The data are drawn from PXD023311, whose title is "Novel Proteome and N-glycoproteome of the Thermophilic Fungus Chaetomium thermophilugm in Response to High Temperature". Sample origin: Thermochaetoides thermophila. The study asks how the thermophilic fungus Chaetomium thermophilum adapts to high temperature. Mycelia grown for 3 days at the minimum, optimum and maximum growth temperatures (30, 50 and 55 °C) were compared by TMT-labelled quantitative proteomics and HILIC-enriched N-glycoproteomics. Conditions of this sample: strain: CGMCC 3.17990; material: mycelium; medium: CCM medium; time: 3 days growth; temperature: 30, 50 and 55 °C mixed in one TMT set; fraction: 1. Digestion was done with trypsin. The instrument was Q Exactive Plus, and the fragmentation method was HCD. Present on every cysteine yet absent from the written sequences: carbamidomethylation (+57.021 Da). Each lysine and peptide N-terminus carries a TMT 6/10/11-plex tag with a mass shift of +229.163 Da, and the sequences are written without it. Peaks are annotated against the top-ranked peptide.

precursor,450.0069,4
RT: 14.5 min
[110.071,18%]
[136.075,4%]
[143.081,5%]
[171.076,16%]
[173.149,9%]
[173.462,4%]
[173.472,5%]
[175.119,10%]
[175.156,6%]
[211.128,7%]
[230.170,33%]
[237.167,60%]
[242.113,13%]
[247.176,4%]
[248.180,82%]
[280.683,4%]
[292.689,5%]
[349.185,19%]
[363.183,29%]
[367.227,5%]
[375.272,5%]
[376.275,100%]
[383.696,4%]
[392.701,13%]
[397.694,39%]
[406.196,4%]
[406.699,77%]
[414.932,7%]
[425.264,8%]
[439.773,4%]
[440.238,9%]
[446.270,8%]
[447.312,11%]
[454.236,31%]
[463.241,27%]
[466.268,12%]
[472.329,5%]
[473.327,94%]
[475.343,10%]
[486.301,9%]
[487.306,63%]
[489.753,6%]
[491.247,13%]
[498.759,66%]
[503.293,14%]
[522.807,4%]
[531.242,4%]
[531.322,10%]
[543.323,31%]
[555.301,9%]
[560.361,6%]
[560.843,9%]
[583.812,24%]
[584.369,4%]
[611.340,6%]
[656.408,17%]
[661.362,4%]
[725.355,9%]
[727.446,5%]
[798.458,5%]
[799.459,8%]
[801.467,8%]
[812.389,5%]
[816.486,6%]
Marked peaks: 110.07: H immonium | 230.17: cleaved tag | 237.17: y2^2 | 280.68: y3^2 | 363.18: b4^2 | 376.28: y1 | 397.69: b5-H2O^2 | 406.70: b5^2 | 454.24: b6-H2O^2 | 463.24: b6^2 | 473.33: y2 | 489.75: b7-H2O^2 | 491.25: b2 | 498.76: b7^2 | 555.30: b8^2 | 560.36: y3 | 583.81: b9^2 | 725.36: b4 | 812.39: b5
Candidate peptides:
  CTPHSIALGASPK (confidence 0.99)
Error: -2.0 ppm; Matched intensity: 56%; Cleavages seen: 10 of 12; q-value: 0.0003; Protein match: Acetyl-CoA hydrolase (CTHT_0015140, G0S1X1); Measured neutral mass: 1795.998 Da